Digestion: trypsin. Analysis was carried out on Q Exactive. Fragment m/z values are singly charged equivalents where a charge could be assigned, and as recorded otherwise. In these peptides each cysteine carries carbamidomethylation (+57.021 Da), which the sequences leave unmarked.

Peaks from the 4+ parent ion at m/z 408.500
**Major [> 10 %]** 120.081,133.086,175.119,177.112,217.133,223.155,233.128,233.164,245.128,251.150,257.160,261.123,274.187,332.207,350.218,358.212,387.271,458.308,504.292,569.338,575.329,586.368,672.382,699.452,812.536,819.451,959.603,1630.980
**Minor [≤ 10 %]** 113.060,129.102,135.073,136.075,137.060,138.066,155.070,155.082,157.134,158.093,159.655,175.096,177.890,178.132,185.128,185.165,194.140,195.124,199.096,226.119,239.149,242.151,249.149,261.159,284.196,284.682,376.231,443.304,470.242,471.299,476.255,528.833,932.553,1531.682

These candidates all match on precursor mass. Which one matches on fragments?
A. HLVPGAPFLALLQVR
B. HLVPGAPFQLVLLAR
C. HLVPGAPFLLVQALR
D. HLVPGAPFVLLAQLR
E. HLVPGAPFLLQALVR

HLVPGAPFLLQALVR (E).

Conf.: very strong
Annotated peaks:
  175.12 y1+ +R
  274.19 y2+ +V
  387.27 y3+ +L
  194.14 y3++
  458.31 y4+ +A
  586.37 y5+ +Q
  699.45 y6+ +L
  812.54 y7+ +L
  959.60 y8+ +F
  528.83 y9++ +P
  251.15 b2+ +HL
  350.22 b3+ +V
  504.29 b5+ +PG
  575.33 b6+ +A
  672.38 b7+ +P
  819.45 b8+ +F
  158.09 y1-NH3+
  257.16 y2-NH3+
  569.34 y5-NH3+
  332.21 b3-H2O+
  223.16 a2+
  1630.98 parent+
  155.08 int(PG)
  157.13 int(AL-CO)
  185.13 int(AL)
  217.13 int(PF-CO)
  226.12 int(PGA)
  233.16 int(FL-CO)
  242.15 int(LQ)
  245.13 int(PF)
  261.16 int(FL)
  284.20 int(ALV)
  358.21 int(PFL)
  470.24 int(PGAPF)
  471.30 int(PFLL)
  120.08 immonium F